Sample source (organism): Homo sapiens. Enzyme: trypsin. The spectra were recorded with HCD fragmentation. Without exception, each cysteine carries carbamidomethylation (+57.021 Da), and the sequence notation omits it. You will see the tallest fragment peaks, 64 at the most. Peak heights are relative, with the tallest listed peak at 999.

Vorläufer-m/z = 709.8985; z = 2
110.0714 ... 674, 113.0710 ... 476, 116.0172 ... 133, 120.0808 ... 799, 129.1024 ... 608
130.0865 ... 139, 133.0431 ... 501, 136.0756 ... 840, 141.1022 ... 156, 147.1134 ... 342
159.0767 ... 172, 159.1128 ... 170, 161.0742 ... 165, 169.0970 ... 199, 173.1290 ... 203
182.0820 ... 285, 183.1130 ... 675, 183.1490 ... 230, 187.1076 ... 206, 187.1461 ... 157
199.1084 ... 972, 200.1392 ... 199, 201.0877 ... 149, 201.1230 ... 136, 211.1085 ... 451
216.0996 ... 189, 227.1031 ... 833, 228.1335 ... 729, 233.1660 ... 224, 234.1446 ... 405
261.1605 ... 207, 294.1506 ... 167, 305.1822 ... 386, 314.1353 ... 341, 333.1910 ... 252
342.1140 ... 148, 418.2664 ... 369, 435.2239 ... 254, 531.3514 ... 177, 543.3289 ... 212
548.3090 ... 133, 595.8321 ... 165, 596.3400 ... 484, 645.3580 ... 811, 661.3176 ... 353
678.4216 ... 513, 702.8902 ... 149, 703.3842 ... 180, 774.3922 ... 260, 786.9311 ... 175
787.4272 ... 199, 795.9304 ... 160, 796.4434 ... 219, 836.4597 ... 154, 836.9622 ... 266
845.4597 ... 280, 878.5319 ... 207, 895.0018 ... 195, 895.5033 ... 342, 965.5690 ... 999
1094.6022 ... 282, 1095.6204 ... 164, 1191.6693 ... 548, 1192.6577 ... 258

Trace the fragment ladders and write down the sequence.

Converting the precursor at m/z 709.8985 (2+) to neutral mass gives 1417.782 Da.

Take water plus a proton (19.018) as the start and read the y series from the C-terminus:
y1 147.1134: +128.0956 = K
y2 234.1446: +87.0312 = S
y3 305.1822: +71.0376 = A
y4 418.2664: +113.0842 = L/I
y5 531.3514: +113.0850 = L/I
y6 678.4216: +147.0702 = F
y8 878.5319: +200.1103 = a gap that may be L/I + S, or T + V (this step gives no order)
y9 965.5690: +87.0371 = S
y10 1094.6022: +129.0332 = E
y11 1191.6693: +97.0671 = P
Beyond the last y ion, up to the whole peptide (MH+): 227.12 = a gap that may be A + R, or L/I + N, or Q + V (this step gives no order)

Partial sequence: <gap 227.12>PES<gap 200.1103>FLLASK. Mass does not tell L from I, so L stands for either.

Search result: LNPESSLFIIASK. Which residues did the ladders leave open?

227.12 Da is LN, whose residues add up to 227.127.
200.1103 Da is SL, whose residues add up to 200.116.
The peptide's calculated mass is 1417.782 Da.

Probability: 0.99
Ions assigned:
y(1): 147.1134
y(2): 234.1446
y(3): 305.1822
y(4): 418.2664
y(5): 531.3514
y(6): 678.4216
y(8): 878.5319
y(9): 965.5690
y(10): 1094.6022
y(11): 1191.6693
y(11) 2+: 596.3400
b(2): 228.1335
y(1)-H2O: 129.1024
y(1)-NH3: 130.0865
b(2)-NH3: 211.1085
a(2): 200.1392
internal-PES: 314.1353
internal-SSLF: 435.2239
internal-PESSLF: 661.3176
F immonium: 120.0808